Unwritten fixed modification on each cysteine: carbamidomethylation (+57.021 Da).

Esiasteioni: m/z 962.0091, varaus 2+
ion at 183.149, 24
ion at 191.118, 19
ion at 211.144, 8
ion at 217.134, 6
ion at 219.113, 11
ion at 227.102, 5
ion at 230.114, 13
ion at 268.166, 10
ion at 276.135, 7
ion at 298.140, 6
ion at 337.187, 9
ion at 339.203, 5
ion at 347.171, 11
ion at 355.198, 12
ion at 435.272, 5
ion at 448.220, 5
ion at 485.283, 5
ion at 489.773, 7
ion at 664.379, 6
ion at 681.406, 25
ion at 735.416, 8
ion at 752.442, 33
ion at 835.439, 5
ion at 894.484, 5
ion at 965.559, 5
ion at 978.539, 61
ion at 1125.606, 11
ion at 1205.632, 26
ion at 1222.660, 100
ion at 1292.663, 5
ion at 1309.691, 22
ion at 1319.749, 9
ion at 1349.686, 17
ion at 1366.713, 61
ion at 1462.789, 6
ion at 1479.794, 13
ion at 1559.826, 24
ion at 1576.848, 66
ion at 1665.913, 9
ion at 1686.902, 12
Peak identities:
| m/z | ion |
|---|---|
| 230.114 | y2 +PN |
| 485.283 | y4 +RV |
| 681.406 | y6 +PV |
| 752.442 | y7 +A |
| 978.539 | y9 +PE |
| 489.773 | y9++ |
| 1125.606 | y10 +F |
| 1222.660 | y11 +P |
| 1309.691 | y12 +S |
| 1366.713 | y13 +G |
| 1479.794 | y14 +I |
| 1576.848 | y15 +P |
| 219.113 | b2 +AF |
| 347.171 | b3 +Q |
| 664.379 | y6-NH3 |
| 735.416 | y7-NH3 |
| 1205.632 | y11-NH3 |
| 1292.663 | y12-NH3 |
| 1349.686 | y13-NH3 |
| 1559.826 | y15-NH3 |
| 1686.902 | y16-H2O |
| 191.118 | a2 |
| 183.149 | PI-CO internal |
| 211.144 | PI internal |
| 227.102 | PE internal |
| 268.166 | PIG internal |
| 276.135 | FQ internal |
| 298.140 | PEA internal |
| 339.203 | QPI internal |
| 355.198 | PIGS internal |
Putative peptide: AFQPIGSPFPEAPVRVPN - 99%
Mods: none
Chemical formula: C90H135N23O24
Precursor mass error: -0.7 ppm
Protein: Nematode Specific Peptide family (nsph-2, Q94401)
Position in protein: 10-27
Residues the ladder does not order: A1-F2, P10-E11, P13-V14, R15-V16, P17-N18

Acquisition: The sample comes from Caenorhabditis elegans. Sample conditions: strain: syp-4::ha(ie29); gfp::cosa-1(meIs8); genotype: HA-tagged SYP-4, GFP-tagged COSA-1; material: meiotic nuclei from germline; time: young adult (48 hours after L1); medium: peptone-enriched nematode growth medium with E. coli OP50; treatment: bait: anti-HA antibody (SYP-4::HA); extract: anti-HA immunoprecipitation, in-gel digestion. Digestion protease: chymotrypsin.